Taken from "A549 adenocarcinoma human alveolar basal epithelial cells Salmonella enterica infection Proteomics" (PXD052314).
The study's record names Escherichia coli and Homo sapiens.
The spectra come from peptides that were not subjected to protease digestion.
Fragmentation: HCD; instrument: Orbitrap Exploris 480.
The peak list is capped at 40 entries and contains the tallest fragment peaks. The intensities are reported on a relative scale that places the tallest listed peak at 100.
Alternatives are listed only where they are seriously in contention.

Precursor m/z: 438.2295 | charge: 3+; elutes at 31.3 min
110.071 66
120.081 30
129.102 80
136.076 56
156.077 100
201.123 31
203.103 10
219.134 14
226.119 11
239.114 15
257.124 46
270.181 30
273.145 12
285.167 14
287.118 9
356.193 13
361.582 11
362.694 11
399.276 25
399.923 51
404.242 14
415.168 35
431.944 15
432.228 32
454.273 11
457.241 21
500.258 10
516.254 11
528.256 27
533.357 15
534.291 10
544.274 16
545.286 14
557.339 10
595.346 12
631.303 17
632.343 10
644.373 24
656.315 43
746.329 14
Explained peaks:
mz,ion
156.08,y1+ +H
257.12,y2+ +T
356.19,y3+ +V
457.24,y4+ +T
544.27,y5+ +S
631.30,y6+ +S
746.33,y7+ +D
454.27,b4+
239.11,y2-H2O+
432.23,precursor-H2O+++
110.07,imm H
Call: PDKLLDSSTVTH, probability 99%
Chemical formula: C56H93N15O21
Precursor mass error: -0.3 ppm
Bond coverage: 8 of 11
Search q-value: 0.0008
Protein's organism: Homo sapiens
Precursor neutral mass: 1311.667 Da
Residues the ladder does not order: P1-L4